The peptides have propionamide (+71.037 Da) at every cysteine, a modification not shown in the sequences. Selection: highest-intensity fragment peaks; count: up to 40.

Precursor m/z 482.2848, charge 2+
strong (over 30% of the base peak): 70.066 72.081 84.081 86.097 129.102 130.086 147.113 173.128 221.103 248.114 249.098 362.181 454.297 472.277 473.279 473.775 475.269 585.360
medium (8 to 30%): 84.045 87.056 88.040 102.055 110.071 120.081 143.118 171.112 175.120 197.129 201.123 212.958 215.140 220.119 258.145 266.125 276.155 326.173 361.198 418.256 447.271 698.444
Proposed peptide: QHILPVEK
Conf.: almost certain
Modifications: none
Chemical formula: C44H74N12O12
Monoisotopic mass: 962.5549 Da
Share of listed intensity explained: 81%
Protein's organism: Bos taurus
Measured neutral mass: 962.555 Da
Residues the ladder does not order: P5-V6
Assignments: 70.066 = immonium P, 72.081 = immonium V, 84.045 = immonium E-H2O, 84.081 = immonium K-NH3, 86.097 = immonium L/I, 102.055 = immonium E, 110.071 = immonium H, 129.102 = y1-H2O, 130.086 = y1-NH3, 147.113 = y1, 197.129 = int PV, 248.114 = b2-H2O, 249.098 = b2-NH3, 258.145 = y2-H2O, 266.125 = b2, 276.155 = y2, 326.173 = int PVE, 361.198 = b3-H2O, 362.181 = b3-NH3, 418.256 = y7++, 472.277 = y4, 473.279 = prec-H2O++, 473.775 = prec-NH3++, 475.269 = b4-NH3, 585.360 = y5, 698.444 = y6

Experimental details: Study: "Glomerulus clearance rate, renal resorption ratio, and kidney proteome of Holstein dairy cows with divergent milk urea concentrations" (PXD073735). The sample comes from Bos taurus. Experimental condition: strain: German Holstein; material: kidney cortex and medulla; medium: total mixed ration, 15% crude protein. Protease for the digest: trypsin. These spectra were measured on Q Exactive HF.